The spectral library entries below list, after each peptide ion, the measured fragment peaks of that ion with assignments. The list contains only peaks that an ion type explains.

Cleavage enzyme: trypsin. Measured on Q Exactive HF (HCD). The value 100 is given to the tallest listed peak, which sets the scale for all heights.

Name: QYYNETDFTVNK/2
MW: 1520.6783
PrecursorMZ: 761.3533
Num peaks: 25
101.072 10 a1
120.081 14 imm. F
129.103 27 y1-H2O
130.087 12 y1-NH3
136.076 100 imm. Y
147.113 14 y1
226.082 6 internal NE-H2O
244.093 7 internal NE
244.129 12 y2-NH3
261.156 31 y2
264.134 34 a2
274.119 12 b2-H2O
278.114 11 internal YN
292.129 12 b2
360.225 9 y3
455.192 7 b3
461.274 14 y4
608.341 11 y5
681.256 7 b5-NH3
723.369 6 y6
824.414 14 y7
896.346 7 b7-H2O
953.455 6 y8
1067.501 11 y9
1230.568 8 y10
Match confidence: 90%

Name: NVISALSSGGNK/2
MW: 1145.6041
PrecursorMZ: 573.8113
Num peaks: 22
129.103 11 y1-H2O
130.086 4 y1-NH3
147.113 6 y1
173.128 4 internal IS-CO
183.113 4 internal IS-H2O
185.128 2 internal AL
186.124 100 a2
201.123 5 internal IS
214.119 52 b2
254.150 2 internal ISA-H2O
261.156 2 y2
272.160 2 internal ISA
309.192 2 b3-H2O
318.179 1 y3
327.203 8 b3
375.199 6 y4
462.232 7 y5
549.263 15 y6
662.347 10 y7
733.384 8 y8
820.416 33 y9
933.502 28 y10
Match confidence: 99%

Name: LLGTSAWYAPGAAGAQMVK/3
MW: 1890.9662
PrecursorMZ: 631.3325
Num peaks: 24
127.087 11 internal PG-CO
129.102 10 y1-H2O
130.086 17 y1-NH3
136.076 100 imm. Y
147.113 26 y1
155.082 33 internal PG
159.092 30 imm. W
199.181 37 a2
226.119 29 internal APG
227.175 20 b2
235.109 5 internal YA
246.181 9 y2
297.157 7 internal APGA
388.165 5 internal GAQM
465.247 19 y10++
633.340 31 y6
704.378 30 y7
729.388 9 b7
775.412 20 y8
832.434 39 y9
874.447 6 b8-H2O
892.451 6 b8
929.489 60 y10
1000.525 6 y11
Match confidence: 99%

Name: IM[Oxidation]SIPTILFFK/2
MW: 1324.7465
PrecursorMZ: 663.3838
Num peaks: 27
104.053 7 imm. M
120.081 47 imm. F
129.102 17 y1-H2O
130.086 15 y1-NH3
147.113 24 y1
181.097 11 internal PT-H2O
197.129 32 b2-CH4SO
199.108 10 internal PT
199.181 13 internal IL-CO
201.124 13 internal SI
227.175 6 internal IL
235.075 14 internal M[Oxidation]S
261.127 79 b2
284.161 6 b3-CH4SO
294.181 38 y2
312.192 20 internal IPT
330.148 70 b3-H2O
348.159 55 b3
425.276 15 internal IPTI
441.250 35 y3
443.233 16 b4-H2O
554.335 29 y4
572.344 14 internal PTILF
667.415 6 y5
719.414 6 internal PTILFF
865.519 100 y7
1065.630 26 y9
Match confidence: 99%